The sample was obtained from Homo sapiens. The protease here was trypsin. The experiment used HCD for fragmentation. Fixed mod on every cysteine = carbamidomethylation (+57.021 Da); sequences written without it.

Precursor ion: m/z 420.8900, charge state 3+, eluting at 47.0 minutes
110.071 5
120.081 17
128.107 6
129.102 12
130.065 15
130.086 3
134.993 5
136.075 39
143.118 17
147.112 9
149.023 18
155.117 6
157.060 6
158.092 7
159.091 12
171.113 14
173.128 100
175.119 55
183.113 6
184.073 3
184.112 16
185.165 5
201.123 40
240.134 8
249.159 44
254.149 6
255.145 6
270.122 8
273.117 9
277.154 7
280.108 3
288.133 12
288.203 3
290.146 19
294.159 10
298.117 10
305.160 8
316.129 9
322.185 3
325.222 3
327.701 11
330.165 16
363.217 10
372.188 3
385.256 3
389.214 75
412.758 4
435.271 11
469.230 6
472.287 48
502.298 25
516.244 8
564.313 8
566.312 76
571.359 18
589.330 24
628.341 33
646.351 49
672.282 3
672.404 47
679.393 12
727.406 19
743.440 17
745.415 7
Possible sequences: {"TVEWVGSLVDR": "99%"}
Modifications: none; Elemental formula: C56H89N15O18; Share of listed intensity explained: 48%; Bond coverage: 9 of 10; Observed mass: 1259.648 Da; Residues whose order the peaks leave open: T1-V2
Explained peaks: 175.119 (y1) | 290.146 (y2) | 389.214 (y3) | 502.298 (y4) | 589.330 (y5) | 646.351 (y6) | 745.415 (y7) | 201.123 (b2) | 330.165 (b3) | 516.244 (b4) | 158.092 (y1-NH3) | 273.117 (y2-NH3) | 372.188 (y3-NH3) | 628.341 (y6-H2O) | 727.406 (y7-H2O) | 183.113 (b2-H2O) | 173.128 (a2) | 288.133 (int. EW-CO) | 298.117 (int. EW-H2O) | 316.129 (int. EW) | 159.091 (imm W)